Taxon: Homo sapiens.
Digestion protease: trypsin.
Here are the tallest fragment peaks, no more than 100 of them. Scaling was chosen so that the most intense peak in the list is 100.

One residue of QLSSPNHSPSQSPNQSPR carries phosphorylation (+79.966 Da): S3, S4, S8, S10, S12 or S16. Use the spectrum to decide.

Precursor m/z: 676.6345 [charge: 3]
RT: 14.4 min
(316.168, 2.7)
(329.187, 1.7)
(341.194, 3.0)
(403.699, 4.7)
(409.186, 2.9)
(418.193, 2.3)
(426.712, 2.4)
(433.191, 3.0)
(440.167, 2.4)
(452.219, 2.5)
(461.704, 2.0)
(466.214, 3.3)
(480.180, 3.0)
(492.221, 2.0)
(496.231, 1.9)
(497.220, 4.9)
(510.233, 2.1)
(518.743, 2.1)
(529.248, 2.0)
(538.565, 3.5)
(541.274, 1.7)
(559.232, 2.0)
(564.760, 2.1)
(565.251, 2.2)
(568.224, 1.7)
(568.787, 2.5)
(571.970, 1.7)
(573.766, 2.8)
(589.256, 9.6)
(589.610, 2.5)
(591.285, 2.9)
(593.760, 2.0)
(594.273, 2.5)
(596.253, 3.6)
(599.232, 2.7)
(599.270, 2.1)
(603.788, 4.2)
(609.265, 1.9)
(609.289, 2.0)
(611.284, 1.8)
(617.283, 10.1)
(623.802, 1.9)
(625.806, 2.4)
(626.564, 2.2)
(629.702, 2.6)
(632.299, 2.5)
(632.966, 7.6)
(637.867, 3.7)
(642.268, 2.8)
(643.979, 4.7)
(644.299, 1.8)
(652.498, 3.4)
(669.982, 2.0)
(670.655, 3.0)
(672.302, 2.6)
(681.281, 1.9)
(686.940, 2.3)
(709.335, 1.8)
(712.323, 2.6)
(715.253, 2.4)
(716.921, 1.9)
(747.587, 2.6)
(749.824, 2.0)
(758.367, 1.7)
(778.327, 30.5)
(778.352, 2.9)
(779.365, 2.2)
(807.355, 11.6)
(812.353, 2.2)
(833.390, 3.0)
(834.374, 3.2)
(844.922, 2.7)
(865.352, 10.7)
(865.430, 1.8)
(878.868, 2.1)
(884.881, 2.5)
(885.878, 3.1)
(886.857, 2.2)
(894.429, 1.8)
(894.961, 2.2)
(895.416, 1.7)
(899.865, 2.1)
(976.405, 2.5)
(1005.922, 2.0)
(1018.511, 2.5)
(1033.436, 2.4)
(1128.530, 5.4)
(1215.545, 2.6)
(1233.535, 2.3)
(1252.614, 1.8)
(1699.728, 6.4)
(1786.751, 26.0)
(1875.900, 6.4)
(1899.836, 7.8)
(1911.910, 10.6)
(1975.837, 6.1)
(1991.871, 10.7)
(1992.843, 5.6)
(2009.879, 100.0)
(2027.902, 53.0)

S16 bears the modification, and the peptide is QLSSPNHSPSQSPNQS[Phospho]PR. Take y5 at 681.281 and y6 at 778.327: this evidence fits S16 and not S12. Fits S16, not S10: y8++ at 497.220, y6 at 778.327 and y7 at 865.352. S16 fits y10++ at 589.256, y6 at 778.327 and y7 at 865.352; the alternative, S8, fails to.

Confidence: 0.99
Peak identities: 681.281 y5 | 778.327 y6 | 865.352 y7 | 497.220 y8++ | 589.256 y10++ | 1699.728 y15 | 1786.751 y16 | 596.253 y16+++ | 1899.836 y17 | 329.187 b3 | 878.868 b16++ | 341.194 y3-H3PO4 | 976.405 y8-NH3 | 709.335 y13-H3PO4++ | 884.881 y16-H2O++ | 496.231 b5-NH3 | 609.289 b6-H2O | 833.390 b8-H2O | 834.374 b8-NH3 | 466.214 b9-NH3++ | 573.766 b11-NH3++ | 1233.535 b12-NH3 | 617.283 b12-NH3++ | 643.979 parent-H3PO4+++ | 2027.902 parent | 409.186 internal HSPS | 611.284 internal PSQSPN